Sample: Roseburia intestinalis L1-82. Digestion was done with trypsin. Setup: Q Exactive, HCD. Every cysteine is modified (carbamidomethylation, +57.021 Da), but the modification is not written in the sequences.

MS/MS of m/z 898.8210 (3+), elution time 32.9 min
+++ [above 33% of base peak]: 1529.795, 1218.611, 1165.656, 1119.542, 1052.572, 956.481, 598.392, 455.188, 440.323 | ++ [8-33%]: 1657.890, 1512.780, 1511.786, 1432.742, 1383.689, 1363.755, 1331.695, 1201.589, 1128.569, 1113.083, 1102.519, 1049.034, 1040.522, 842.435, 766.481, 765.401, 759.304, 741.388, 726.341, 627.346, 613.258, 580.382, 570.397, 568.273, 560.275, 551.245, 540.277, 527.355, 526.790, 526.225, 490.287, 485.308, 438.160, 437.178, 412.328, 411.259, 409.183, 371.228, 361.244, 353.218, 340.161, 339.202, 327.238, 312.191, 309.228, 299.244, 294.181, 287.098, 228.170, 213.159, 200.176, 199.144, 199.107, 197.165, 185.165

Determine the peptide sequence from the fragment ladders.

The precursor ion at m/z 898.8210 carries charge 3+, so its neutral mass is 2693.441 Da.

y series, C-terminal residue first, counted from water plus a proton (19.018):
y? 361.244: +342.226 = a gap (residues unknown)
y? 490.287: +129.043 = E
y? 627.346: +137.059 = H
y? 741.388: +114.042 = N
y? 842.435: +101.047 = T
y? 956.481: +114.046 = N
y? 1119.542: +163.061 = Y
y? 1218.611: +99.069 = V
y? 1331.695: +113.084 = L/I
y? 1432.742: +101.047 = T
y? 1529.795: +97.053 = P
Delta (MH+ - last y): 1164.65 = a gap (residues unknown)

b ladder from the N-terminus, baseline proton = 1.007:
b2 228.170: +227.163 = a gap that may be K + V (this step gives no order)
b3 327.238: +99.068 = V
b4 440.323: +113.085 = L/I
b5 527.355: +87.032 = S
b6 598.392: +71.037 = A
b8 766.481: +168.089 = a gap that may be A + P (this step gives no order)
b? 1052.572: +286.091 = a gap (residues unknown)
b? 1165.656: +113.084 = L/I
b? 1363.755: +198.099 = a gap that may be P + T (this step gives no order)

So far the sequence reads [227.163]VLSA[168.089][286.091]LPTLVYNTNHE[342.226], with masses in place of the unread parts. Mass does not tell L from I, so L stands for either.

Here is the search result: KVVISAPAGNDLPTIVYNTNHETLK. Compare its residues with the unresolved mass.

- KV: calculated 227.163, observed 227.163
- PA: calculated 168.090, observed 168.089
- GND: calculated 286.091, observed 286.091
- TLK: calculated 342.227, observed 342.226
Calculated mass 2693.439 Da; observed 2693.441 Da.

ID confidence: 99%
Peak identities:
185.165: internal VI-CO
199.107: internal PT
199.144: internal VV
200.176: a2
213.159: internal VI
228.170: b2
287.098: internal GND
294.181: internal LPT-H2O
299.244: a3
309.228: b3-H2O
312.191: internal LPT
327.238: b3
340.161: internal PAGN
361.244: y3
371.228: internal VISA
411.259: internal PTIV
412.328: a4
440.323: b4
455.188: internal PAGND
490.287: y4
526.790: b11^2
527.355: b5
560.275: y9^2
568.273: internal PAGNDL
570.397: a6
580.382: b6-H2O
598.392: b6
627.346: y5
741.388: y6
765.401: y13^2
766.481: b8
842.435: y7
956.481: y8
1040.522: y19-NH3^2
1049.034: y19^2
1052.572: b11
1102.519: y9-NH3
1119.542: y9
1165.656: b12
1201.589: y10-NH3
1218.611: y10
1331.695: y11
1363.755: b14
1432.742: y12
1511.786: y13-H2O
1512.780: y13-NH3
1529.795: y13